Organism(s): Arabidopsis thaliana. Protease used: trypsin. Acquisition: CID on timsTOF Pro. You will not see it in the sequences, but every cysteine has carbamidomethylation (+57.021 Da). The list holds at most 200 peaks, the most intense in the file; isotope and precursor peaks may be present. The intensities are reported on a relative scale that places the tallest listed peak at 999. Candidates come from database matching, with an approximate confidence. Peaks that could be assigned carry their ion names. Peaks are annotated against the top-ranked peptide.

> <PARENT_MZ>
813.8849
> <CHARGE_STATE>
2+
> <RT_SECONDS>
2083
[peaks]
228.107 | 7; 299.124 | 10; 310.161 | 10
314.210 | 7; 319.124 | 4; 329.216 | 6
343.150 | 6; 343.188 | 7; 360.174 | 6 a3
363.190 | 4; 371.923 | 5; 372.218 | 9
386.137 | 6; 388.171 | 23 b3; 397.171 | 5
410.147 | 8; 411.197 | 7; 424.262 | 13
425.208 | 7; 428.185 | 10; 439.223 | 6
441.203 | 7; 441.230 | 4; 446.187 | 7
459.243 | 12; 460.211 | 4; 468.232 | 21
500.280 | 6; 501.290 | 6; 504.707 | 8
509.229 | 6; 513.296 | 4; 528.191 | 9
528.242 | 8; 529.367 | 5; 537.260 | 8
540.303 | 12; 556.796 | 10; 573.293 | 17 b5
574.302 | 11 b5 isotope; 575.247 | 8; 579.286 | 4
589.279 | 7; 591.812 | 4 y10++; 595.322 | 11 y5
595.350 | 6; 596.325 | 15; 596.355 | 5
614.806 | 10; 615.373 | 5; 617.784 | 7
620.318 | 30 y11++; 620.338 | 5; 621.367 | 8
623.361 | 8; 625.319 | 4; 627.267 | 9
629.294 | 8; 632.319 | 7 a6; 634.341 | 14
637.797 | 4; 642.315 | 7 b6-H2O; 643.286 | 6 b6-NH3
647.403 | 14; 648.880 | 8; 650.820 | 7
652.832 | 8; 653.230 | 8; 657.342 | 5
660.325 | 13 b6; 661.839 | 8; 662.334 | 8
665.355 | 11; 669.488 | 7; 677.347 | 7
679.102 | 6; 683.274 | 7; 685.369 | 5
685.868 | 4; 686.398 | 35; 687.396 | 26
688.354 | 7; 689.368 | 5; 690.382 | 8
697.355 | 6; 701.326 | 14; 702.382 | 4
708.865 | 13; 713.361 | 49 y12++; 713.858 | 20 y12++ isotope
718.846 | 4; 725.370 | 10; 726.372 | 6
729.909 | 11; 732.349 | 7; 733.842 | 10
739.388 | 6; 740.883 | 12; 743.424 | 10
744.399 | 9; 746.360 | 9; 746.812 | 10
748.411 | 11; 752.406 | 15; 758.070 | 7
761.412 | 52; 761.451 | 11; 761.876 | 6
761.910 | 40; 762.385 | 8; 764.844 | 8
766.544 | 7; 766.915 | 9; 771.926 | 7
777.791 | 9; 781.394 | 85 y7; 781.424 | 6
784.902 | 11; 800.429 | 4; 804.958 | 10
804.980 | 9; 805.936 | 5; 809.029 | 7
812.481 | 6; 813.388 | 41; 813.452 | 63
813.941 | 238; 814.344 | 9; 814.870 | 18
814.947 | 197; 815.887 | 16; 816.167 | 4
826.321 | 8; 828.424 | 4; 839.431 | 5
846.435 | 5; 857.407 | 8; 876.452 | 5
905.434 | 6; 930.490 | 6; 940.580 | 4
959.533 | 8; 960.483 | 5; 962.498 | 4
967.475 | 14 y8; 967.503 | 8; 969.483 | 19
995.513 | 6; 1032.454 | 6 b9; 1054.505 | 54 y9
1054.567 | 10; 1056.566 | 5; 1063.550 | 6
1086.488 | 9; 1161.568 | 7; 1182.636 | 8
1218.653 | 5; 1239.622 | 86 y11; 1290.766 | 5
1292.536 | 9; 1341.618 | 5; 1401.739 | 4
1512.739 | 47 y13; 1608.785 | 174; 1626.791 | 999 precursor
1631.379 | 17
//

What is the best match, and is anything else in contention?
NSWGKSWGESGYLR
Confidence: secure, 99%
Other possibilities: none

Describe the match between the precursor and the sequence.
Calculated m/z: 813.8866; error: -2.1 ppm.